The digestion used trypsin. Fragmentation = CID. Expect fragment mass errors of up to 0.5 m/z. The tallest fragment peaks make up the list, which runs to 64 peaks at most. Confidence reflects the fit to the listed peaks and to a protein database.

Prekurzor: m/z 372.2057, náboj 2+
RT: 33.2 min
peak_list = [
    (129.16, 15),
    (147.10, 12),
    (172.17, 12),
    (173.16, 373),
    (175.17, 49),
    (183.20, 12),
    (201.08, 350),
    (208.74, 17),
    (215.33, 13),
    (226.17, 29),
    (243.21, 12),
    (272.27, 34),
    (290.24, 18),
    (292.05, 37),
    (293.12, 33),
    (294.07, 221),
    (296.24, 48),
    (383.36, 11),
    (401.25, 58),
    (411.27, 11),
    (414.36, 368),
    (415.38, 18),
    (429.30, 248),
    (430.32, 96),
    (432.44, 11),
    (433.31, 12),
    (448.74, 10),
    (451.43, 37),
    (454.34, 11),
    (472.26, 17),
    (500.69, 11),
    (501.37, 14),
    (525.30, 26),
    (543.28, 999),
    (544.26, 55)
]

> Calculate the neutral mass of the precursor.
By the relation M = (m/z − 1.00728) × 2, M is 742.397 Da.

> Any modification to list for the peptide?
No.

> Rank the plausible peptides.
{"SLEAAPR": "secure"}

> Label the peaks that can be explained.
a2 173.16
y1 175.17
b2 201.08
b4 401.25
y4 414.36
y4 13C 415.38
y5-H2O 525.30
y5 543.28
y5 13C 544.26

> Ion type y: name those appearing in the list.
y1, y4 and y5.

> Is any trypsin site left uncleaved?
No.

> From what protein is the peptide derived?
tRNA 2-selenouridine synthase (selU, Q6MK43, Bdellovibrio bacteriovorus), residues 271 to 277.